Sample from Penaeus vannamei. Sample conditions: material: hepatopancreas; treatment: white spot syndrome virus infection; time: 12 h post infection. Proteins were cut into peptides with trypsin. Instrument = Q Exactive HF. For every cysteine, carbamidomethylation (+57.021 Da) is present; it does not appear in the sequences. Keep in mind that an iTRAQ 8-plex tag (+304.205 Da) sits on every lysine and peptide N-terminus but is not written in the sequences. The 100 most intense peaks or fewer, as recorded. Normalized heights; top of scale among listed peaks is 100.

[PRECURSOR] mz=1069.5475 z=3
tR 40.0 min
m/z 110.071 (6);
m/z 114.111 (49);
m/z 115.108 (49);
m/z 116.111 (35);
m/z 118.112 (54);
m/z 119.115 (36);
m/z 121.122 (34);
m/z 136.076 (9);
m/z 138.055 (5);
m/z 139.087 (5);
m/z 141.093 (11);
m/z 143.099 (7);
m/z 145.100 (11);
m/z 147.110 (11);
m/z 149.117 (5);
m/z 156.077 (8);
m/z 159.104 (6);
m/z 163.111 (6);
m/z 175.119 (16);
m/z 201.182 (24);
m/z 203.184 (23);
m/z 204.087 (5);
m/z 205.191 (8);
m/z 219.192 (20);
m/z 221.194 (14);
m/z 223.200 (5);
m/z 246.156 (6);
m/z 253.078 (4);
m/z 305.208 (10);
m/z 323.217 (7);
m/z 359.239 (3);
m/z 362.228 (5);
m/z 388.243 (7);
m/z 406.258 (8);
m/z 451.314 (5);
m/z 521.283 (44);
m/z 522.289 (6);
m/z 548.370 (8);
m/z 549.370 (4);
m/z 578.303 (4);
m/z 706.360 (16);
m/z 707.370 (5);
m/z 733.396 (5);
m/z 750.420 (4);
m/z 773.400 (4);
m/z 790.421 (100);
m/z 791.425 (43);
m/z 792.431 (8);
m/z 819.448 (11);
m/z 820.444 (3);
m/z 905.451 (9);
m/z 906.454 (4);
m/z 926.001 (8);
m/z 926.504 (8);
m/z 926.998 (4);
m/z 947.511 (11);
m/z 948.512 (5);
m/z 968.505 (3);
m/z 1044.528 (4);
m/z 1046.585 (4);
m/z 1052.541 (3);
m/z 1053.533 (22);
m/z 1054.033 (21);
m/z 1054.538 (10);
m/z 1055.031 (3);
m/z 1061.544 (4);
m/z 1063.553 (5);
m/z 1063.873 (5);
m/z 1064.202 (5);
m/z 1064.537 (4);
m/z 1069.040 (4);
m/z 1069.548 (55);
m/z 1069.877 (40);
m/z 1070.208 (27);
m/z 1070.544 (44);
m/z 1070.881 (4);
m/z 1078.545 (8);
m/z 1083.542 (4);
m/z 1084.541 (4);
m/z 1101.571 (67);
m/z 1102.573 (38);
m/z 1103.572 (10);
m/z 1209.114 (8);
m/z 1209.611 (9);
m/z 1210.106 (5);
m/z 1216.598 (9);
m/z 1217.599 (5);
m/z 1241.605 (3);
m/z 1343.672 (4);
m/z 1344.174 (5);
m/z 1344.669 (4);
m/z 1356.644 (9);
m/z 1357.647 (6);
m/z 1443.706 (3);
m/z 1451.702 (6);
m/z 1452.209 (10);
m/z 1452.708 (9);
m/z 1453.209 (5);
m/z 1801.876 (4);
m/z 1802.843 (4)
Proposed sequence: TDGQLQMYDTTKDPVDGPYNIAR, confident, 99%
Mods: only the fixed ones; Formula: C125[13C]14H220N36[15N]2O46S; Calculated monoisotopic mass: 3205.6175 Da; Bond coverage: 17 of 22; Protein match: VCBS repeat-containing protein (C7M84_000902, A0A423TV81); Order not shown by the fragments: T10-K12, P14-V15, P18-N20
Fragment assignments: y1 at 175.119, y2 at 246.156, y3 at 359.239, y6 at 733.396, y7 at 790.421, y8 at 905.451, y10 at 1101.571, y11 at 1216.598, y14^2+ at 926.001, y21^2+ at 1343.672, b1 at 406.258, b2 at 521.283, b3 at 578.303, b4 at 706.360, b5 at 819.448, b6 at 947.511, b7 at 1078.545, b8 at 1241.605, b9 at 1356.644, b13^2+ at 1053.533, b16^2+ at 1209.114, y7-17 at 773.400, y10-18 at 1083.542, b7-17 at 1061.544, b13-18^2+ at 1044.528, parent-18^3+ at 1063.553, parent-17^3+ at 1063.873, parent^3+ at 1069.548, imm Y at 136.076, reporter ion at 114.111, reporter ion at 115.108, reporter ion at 116.111, reporter ion at 118.112, reporter ion at 119.115, reporter ion at 121.122, b2 iso1 at 522.289, b4 iso1 at 707.370, y7 iso1 at 791.425, y7 iso2 at 792.431, b5 iso1 at 820.444, y8 iso1 at 906.454, y14^2+ iso1 at 926.504, y14^2+ iso2 at 926.998, b6 iso1 at 948.512, b13^2+ iso1 at 1054.033, b13^2+ iso2 at 1054.538, b13^2+ iso3 at 1055.031, parent-17^3+ iso1 at 1064.202, parent-17^3+ iso2 at 1064.537, parent^3+ iso1 at 1069.877, parent^3+ iso2 at 1070.208, parent^3+ iso3 at 1070.544, y10-18 iso1 at 1084.541, y10 iso1 at 1102.573, y10 iso2 at 1103.572, b16^2+ iso1 at 1209.611, b16^2+ iso2 at 1210.106, y11 iso1 at 1217.599, y21^2+ iso1 at 1344.174, y21^2+ iso2 at 1344.669, b9 iso1 at 1357.647